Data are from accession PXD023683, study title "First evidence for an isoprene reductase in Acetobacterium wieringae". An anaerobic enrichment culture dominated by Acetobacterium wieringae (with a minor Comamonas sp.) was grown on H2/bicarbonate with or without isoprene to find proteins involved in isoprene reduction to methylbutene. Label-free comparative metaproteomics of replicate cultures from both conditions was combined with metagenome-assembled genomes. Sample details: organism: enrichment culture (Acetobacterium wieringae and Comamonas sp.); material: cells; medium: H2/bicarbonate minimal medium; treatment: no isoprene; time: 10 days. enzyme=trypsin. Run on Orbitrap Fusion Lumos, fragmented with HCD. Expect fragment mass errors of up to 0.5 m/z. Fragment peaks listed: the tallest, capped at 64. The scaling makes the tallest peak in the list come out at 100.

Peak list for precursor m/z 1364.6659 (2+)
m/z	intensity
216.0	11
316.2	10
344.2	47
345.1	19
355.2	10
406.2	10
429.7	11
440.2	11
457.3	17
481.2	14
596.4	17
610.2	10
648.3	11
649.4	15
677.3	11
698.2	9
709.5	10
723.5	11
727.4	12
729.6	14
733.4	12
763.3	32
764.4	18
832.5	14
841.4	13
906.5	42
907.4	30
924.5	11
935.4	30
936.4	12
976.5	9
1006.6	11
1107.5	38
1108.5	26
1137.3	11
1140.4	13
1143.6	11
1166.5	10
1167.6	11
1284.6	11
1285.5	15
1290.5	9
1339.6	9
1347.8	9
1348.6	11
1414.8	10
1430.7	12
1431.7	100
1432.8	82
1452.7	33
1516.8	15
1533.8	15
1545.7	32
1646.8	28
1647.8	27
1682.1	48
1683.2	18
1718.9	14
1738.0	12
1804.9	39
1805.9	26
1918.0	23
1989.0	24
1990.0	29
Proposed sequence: TNQIPSVALSATNPQVTAGN(deam)DYYFR
Confidence in the match: very likely, 95%
Modified residues: deamidation on N20; Error: +1.2 ppm; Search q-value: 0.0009; Order taken from the database: T1-N2, P5-V7, S10-A11, P14-V16, G19-N20, Y22-R25
Peak annotations: 648.3 is y4; 763.3 is y5; 935.4 is y7; 1006.6 is y8; 1107.5 is y9; 1431.7 is y12; 1545.7 is y13; 1646.8 is y14; 1804.9 is y16; 1918.0 is y17; 1989.0 is y18; 216.0 is b2; 344.2 is b3; 457.3 is b4; 924.5 is b9; 440.2 is b4-NH3; 723.5 is b7-NH3; 906.5 is b9-H2O; 316.2 is a3; 764.4 is y5+i; 936.4 is y7+i; 1108.5 is y9+i; 1432.8 is y12+i; 1647.8 is y14+i; 1805.9 is y16+i; 1990.0 is y18+i